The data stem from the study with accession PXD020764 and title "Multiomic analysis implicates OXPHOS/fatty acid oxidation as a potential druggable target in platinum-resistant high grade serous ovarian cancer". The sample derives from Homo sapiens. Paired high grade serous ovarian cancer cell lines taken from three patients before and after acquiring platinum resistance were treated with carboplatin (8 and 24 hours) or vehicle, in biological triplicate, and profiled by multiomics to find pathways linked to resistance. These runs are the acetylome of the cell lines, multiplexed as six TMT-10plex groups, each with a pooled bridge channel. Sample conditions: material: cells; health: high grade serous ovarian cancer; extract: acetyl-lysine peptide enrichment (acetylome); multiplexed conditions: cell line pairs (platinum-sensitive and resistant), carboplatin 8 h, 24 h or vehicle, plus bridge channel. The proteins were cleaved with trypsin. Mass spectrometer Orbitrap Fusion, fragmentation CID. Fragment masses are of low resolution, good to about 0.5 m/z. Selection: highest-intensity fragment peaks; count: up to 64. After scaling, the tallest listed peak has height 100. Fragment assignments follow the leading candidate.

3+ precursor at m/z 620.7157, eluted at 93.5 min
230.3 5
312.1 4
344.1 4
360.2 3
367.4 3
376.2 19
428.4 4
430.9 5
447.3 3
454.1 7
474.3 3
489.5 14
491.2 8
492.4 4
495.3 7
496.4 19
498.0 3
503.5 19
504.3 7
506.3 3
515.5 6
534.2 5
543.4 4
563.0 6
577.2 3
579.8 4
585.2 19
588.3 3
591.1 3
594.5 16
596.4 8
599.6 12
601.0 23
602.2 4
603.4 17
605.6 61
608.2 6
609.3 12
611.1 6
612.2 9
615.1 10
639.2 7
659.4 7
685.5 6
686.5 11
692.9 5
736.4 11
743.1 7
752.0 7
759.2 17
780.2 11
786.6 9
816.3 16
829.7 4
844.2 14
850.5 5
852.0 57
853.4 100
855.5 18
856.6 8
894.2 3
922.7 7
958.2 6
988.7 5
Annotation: b1 (344.1), y1 (376.2), y5++ (428.4), b2 (491.2), b6++ (503.5), y7++ (563.0), p-H2O+++ (615.1), y3 (659.4), y9++ (685.5), b9++ (686.5), b4 (736.4), b10++ (743.1), y10++ (759.2), y5 (855.5), y5 13C (856.6)
Interpretation: (+229.16)-NFMNIRPVK(+42.01)LK(+229.16) (prob. 99%)
Modified residues: a TMT 6/10/11-plex tag on the N-terminus, acetylation on K9 and a TMT 6/10/11-plex tag on K11 | Cleavages seen: 7 of 10 | Source protein: 2'-5'-oligoadenylate synthase 3 (OAS3, Q9Y6K5) | Protein positions: 589-599 | Protein's organism: Homo sapiens | Stretches of unproven order: M3-N4, I5-R6, P7-V8